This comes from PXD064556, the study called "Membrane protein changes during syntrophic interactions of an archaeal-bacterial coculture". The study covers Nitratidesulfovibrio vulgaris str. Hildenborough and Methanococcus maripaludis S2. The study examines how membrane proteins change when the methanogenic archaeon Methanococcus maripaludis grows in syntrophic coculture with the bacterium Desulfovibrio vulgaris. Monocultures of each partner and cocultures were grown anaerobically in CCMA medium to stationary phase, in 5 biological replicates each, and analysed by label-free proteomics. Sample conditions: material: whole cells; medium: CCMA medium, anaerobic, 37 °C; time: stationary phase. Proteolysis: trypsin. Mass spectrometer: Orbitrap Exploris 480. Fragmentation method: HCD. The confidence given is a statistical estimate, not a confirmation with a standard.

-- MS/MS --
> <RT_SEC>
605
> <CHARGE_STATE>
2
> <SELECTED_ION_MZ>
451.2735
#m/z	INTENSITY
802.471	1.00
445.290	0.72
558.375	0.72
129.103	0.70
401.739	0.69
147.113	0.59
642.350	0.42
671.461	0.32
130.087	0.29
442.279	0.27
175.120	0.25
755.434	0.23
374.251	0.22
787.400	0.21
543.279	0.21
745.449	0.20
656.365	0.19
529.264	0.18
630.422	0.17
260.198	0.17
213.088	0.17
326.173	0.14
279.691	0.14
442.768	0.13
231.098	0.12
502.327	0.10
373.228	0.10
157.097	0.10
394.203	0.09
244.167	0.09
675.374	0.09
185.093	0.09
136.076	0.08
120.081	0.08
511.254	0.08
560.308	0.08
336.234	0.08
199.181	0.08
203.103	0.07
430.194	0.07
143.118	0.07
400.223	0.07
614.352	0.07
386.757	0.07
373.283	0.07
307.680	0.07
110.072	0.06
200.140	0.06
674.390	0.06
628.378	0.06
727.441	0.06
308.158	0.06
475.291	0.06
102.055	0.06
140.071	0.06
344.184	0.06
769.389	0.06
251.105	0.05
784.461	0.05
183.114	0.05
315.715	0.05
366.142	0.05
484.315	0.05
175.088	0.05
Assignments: 147.113 y_1 +K | 260.198 y_2 +L | 373.283 y_3 +I | 502.327 y_4 +E | 630.422 y_5 +K | 315.715 y_5^2+ | 745.449 y_6 +D | 373.228 y_6^2+ | 802.471 y_7 +G | 401.739 y_7^2+ | 157.097 b_2 +VG | 400.223 b_4 +DK | 529.264 b_5 +E | 642.350 b_6 +I | 755.434 b_7 +L | 130.087 y_1-17 | 484.315 y_4-18 | 727.441 y_6-18 | 784.461 y_7-18 | 511.254 b_5-18 | 129.103 a_2 | 614.352 a_6 | 430.194 internal GDKE | 102.055 E immonium
Leading candidate: VGDKEILK (99%)
Elemental formula: C40H72N10O13; Backbone bonds with an ion: 7 of 7; Observed mass: 900.532 Da; Order not shown by the fragments: none
Probably co-isolated: ETILAAKR (2+), giving 175.120 y_1 | 231.098 b_2 | 344.184 b_3 | 374.251 y_3 | 445.290 y_4 | 558.375 y_5 | 671.461 y_6